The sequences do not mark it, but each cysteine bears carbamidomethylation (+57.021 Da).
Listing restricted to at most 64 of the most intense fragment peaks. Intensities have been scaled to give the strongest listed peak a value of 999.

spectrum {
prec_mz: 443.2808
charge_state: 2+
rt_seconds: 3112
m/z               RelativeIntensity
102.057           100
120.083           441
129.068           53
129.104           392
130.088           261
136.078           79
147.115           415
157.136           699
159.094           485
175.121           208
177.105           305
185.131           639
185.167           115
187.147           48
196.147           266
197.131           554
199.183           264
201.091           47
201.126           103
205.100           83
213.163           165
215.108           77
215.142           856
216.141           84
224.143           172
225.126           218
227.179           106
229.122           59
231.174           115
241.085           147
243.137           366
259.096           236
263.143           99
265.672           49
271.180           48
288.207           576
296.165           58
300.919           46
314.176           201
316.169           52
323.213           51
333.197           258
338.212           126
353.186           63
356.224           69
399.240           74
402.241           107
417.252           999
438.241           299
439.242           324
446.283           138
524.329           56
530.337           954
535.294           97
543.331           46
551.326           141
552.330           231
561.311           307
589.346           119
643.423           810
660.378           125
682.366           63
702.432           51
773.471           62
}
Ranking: {"ELLLELR": 0.60, "ELLIEIR": 0.35}
Neutral mass: 884.547 Da
Assignments for the leading candidate: 175.121 y1, 288.207 y2, 417.252 y3, 530.337 y4, 265.672 y4(2+), 643.423 y5, 243.137 b2, 356.224 b3, 271.180 y2-NH3, 399.240 y3-H2O, 225.126 b2-H2O, 338.212 b3-H2O, 102.057 a1, 215.142 a2

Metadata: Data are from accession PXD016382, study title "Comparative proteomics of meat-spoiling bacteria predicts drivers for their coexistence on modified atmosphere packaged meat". Sample conditions: material: bacterial cells; medium: meat simulation medium; time: exponential growth phase. Cleaved with trypsin. Fragmentation was carried out by HCD, with Q Exactive HF-X as the instrument.